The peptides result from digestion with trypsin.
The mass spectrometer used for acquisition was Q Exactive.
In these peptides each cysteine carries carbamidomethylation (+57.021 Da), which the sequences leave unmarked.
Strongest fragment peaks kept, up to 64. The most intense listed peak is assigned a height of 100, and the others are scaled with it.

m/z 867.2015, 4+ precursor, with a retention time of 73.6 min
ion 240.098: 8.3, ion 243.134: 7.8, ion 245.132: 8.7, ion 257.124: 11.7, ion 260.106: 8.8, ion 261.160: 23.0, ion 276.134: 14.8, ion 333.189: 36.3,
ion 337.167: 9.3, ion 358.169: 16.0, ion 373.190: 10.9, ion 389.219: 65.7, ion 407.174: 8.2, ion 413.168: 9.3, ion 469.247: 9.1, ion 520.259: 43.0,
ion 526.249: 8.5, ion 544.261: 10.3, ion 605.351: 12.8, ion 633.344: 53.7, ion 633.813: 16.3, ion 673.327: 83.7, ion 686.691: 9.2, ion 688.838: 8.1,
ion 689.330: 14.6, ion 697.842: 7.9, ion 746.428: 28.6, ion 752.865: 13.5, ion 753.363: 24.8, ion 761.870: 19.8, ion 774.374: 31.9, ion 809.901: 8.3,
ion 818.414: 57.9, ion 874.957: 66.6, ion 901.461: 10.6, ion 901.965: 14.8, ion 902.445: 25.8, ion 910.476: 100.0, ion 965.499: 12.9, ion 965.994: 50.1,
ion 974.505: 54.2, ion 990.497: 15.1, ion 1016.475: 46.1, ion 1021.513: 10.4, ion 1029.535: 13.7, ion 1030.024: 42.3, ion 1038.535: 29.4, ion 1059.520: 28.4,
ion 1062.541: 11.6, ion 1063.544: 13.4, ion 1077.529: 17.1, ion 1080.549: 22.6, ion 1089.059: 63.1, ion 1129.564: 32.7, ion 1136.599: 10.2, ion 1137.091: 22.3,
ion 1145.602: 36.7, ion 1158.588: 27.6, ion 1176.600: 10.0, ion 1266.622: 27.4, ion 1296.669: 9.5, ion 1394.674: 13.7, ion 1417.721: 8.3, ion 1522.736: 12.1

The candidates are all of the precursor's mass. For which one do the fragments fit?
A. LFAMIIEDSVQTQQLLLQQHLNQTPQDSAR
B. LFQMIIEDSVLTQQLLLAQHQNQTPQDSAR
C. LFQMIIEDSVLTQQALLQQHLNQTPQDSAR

Selected: C, LFQMIIEDSVLTQQALLQQHLNQTPQDSAR. Matches among the b and y ions: 17 for A, 19 for B and 27 for C.

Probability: 99%
Ions assigned:
m/z 243.134: internal-IE
m/z 245.132: internal-MI
m/z 257.124: internal-QQ
m/z 260.106: internal-QM
m/z 261.160: b2
m/z 276.134: internal-FQ
m/z 333.189: y3
m/z 337.167: y6^2+
m/z 358.169: internal-TQQ
m/z 373.190: internal-QMI
m/z 389.219: b3
m/z 407.174: internal-FQM
m/z 520.259: b4
m/z 605.351: a5
m/z 633.344: b5
m/z 633.813: y11^2+
m/z 673.327: y6
m/z 688.838: y12-18^2+
m/z 689.330: y12-17^2+
m/z 697.842: y12^2+
m/z 746.428: b6
m/z 752.865: y13-18^2+
m/z 753.363: y13-17^2+
m/z 761.870: y13^2+
m/z 774.374: y7
m/z 809.901: y14-17^2+
m/z 818.414: y14^2+
m/z 874.957: y15^2+
m/z 901.461: y16-18^2+
m/z 901.965: y16-17^2+
m/z 910.476: y16^2+
m/z 965.499: y17-18^2+
m/z 965.994: y17-17^2+
m/z 974.505: y17^2+
m/z 990.497: b8
m/z 1016.475: y9
m/z 1029.535: y18-18^2+
m/z 1030.024: y18-17^2+
m/z 1038.535: y18^2+
m/z 1059.520: b9-18
m/z 1077.529: b9
m/z 1080.549: y19-17^2+
m/z 1089.059: y19^2+
m/z 1129.564: y10
m/z 1136.599: y20-18^2+
m/z 1137.091: y20-17^2+
m/z 1145.602: y20^2+
m/z 1158.588: b10-18
m/z 1176.600: b10
m/z 1266.622: y11
m/z 1394.674: y12
m/z 1522.736: y13